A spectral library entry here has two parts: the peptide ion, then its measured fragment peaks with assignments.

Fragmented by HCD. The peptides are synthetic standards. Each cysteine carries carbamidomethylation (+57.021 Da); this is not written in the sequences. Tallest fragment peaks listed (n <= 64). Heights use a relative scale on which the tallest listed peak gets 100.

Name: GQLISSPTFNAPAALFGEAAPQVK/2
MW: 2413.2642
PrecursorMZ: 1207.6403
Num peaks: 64
186.09 31 b2
199.18 4 internal LI-CO
226.12 6 internal PQ
227.18 3 internal LI
246.18 5 y2
273.12 5
299.17 81 b3
314.21 3 internal LIS
325.12 7
325.19 7 internal PQV
341.18 4
342.14 6
368.19 4 internal AAPQ
384.26 9 a4
386.20 11
410.20 4
412.26 20 b4
438.20 14
454.27 6 y4-NH3
455.22 23
456.22 6
460.22 7 internal PTFN
471.29 100 y4
473.24 14
499.29 9 b5
531.26 15 internal PTFNA
541.30 4
542.33 22 y5
550.30 3
551.28 5
558.33 6 a6
568.31 10 b6-H2O
569.30 5
586.32 21 b6
613.37 16 y6
618.29 7
705.32 6
742.41 4 y7
799.43 22 y8
828.43 5
906.48 3 y18-NH3++
913.48 5 b9-H2O
914.99 28 y18++
931.49 6 b9
946.50 20 y9
958.50 11 y19++
1002.02 3 y20++
1002.52 5 y20++ M+1
1045.53 5 b10
1058.56 3 y21++
1059.58 13 y10
1081.54 3
1098.56 5 b11-H2O
1099.55 8 b11-NH3
1116.57 14 b11
1130.62 7 y11
1199.14 6 precursor-NH3++
1298.71 69 y13
1369.75 19 y14
1483.79 17 y15
1630.86 6 y16
1828.97 28 y18
1830.93 10
1916.00 5 y19
Estimated confidence: 0.99

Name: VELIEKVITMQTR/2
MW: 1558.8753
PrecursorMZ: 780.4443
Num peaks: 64
110.07 10
120.08 13
129.10 46
136.07 15
147.11 12
175.12 93 y1
185.13 12
198.09 11
199.18 33 internal LI-CO
201.12 16 a2
226.12 25
227.17 36 internal LI
229.12 77 b2
240.13 15
243.13 14 internal EL
342.20 83 b3
356.22 24 internal ELI
357.22 24
444.76 11
445.26 13
470.30 15 internal IEKV
488.79 17 y8++
535.27 11 y4
536.25 10
560.29 11
602.34 15
609.84 12 y10++
636.31 32 y5
666.39 27 y11++
666.88 23
716.39 13
722.38 15
723.41 19
736.39 14
740.39 10
743.43 15
744.41 10
748.38 12
748.90 13
749.40 86 y6
752.39 12
757.90 48
758.40 60
762.41 21
770.95 38
771.42 33
848.47 79 y7
872.46 11
976.56 63 y8
1012.55 12
1105.61 100 y9
1185.65 11
1218.69 32 y10
1219.68 15
1315.69 16
1331.78 12 y11
1332.80 12
1333.73 19
1334.71 13
1383.77 13
1384.77 52
1395.17 10
1402.79 16
1562.14 10
Estimated confidence: 0.99

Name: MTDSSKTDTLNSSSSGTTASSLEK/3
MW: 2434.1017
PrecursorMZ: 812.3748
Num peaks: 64
104.05 58 immonium M
129.07 14
129.10 55 y1-H2O
130.09 15 y1-NH3
136.08 16
147.08 13 internal SS-CO
147.11 30 y1
157.06 28 internal SS-H2O
160.08 100
174.09 15 internal NS-CO
175.07 18 internal SS
181.10 14
184.07 13 internal NS-H2O
185.09 18
201.12 15 internal SL
202.08 25 internal NS
205.10 78 a2
215.08 13 b2-H2O
216.13 15 internal SK
217.08 22 internal TD
233.10 58 b2
240.13 17
244.09 16
244.17 17
258.15 41 y2-H2O
268.13 20
276.16 26 y2
329.14 14
348.12 22 b3
367.16 14 b7-H2O++
373.22 15
389.24 23 y3
400.18 13
454.20 16
469.20 14
476.27 46 y4
519.24 19
563.30 72 y5
577.31 21
634.35 51 y6
635.34 13
727.41 48
735.40 44 y7
736.39 21
752.34 13
794.38 18
830.39 14
836.44 25 y8
856.45 19
866.36 17 b8
893.46 63 y9
894.45 25
931.40 13
949.40 25 b9-H2O
962.46 23
967.41 37 b9
980.49 68 y10
1049.50 18 y11-H2O
1062.47 19 b10-H2O
1067.52 54 y11
1080.49 28 b10
1153.62 69
1154.57 35 y12
1241.59 17 y13
Estimated confidence: 0.99

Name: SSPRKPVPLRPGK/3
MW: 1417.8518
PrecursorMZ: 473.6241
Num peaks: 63
129.07 7
129.10 3 y1-H2O
147.08 25 a2
169.13 3
175.07 16 b2
183.15 1
240.16 2
254.16 2 internal PR
270.17 3
275.69 10
289.69 25
301.19 3 y3
319.21 4
324.21 1
325.22 2
325.70 2 y6-NH3++
327.19 2 b6++
328.20 1
333.21 7
334.22 38 y6++
336.20 1
338.72 2
344.72 1
353.72 3
362.73 23
367.25 5 internal PLR
367.72 4 b7-H2O++
376.72 4 b7++
382.26 3 internal PRK
411.25 3
415.60 5 y11+++
425.25 1 b8++
428.22 2 b4
430.93 3
435.53 1
444.61 2 y12+++
457.29 4 y4
467.62 2 precursor-H2O+++
479.31 3 internal PRKP
481.33 3 internal RKPV
521.32 1 internal PLRPG
539.33 13
550.38 3
556.32 10 b5
558.85 6
561.35 1
570.37 11 y5
578.38 44 internal PRKPV
614.39 3 y11-NH3++
622.90 37 y11++
636.88 1 b12++
645.89 3
649.41 2
650.40 4 y6-NH3
655.39 1
665.41 3
666.42 3 y12++
667.42 100 y6
675.41 1
724.45 9 a7
752.44 17 b7
766.50 2 y7
863.55 2 y8
Estimated confidence: 0.99